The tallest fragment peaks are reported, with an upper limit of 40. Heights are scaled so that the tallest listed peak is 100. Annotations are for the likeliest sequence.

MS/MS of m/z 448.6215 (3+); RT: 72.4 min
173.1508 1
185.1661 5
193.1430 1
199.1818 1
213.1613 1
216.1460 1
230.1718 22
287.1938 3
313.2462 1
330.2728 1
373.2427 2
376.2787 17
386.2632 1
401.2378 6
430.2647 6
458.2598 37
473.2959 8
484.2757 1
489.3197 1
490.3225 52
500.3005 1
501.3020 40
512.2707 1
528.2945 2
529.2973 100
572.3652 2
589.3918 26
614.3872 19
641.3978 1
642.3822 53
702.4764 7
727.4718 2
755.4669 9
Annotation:
  376.2787 y(1) +K(+229.16)
  490.3225 y(2) +N
  589.3918 y(3) +V
  702.4764 y(4) +L
  287.1938 b(1) +(+229.16)-G
  401.2378 b(2) +N
  458.2598 b(3) +G
  529.2973 b(4) +A
  642.3822 b(5) +I
  755.4669 b(6) +L
  473.2959 y(2)-NH3
  572.3652 y(3)-NH3
  512.2707 b(4)-NH3
  373.2427 a(2)
  430.2647 a(3)
  501.3020 a(4)
  614.3872 a(5)
  727.4718 a(6)
  185.1661 int LV-CO
  213.1613 int LV
  230.1718 cleaved tag
Sequence: (+229.16)-GNGAILVNK(+229.16) (confident, 99%)
PTMs: a TMT 6/10/11-plex tag on the N-terminus and a TMT 6/10/11-plex tag on K9 | Calculated monoisotopic mass: 1342.8338 Da | Mass error: +6.6 ppm | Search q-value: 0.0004

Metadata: The sample analysed here came from Desulfitobacterium hafniense DCB-2. The sample: strain: DCB-2; material: cells; extract: OFF-Gel peptide fraction; fraction: 12. Digestion protease: trypsin. Instrument = Orbitrap Fusion Lumos; fragmentation = HCD.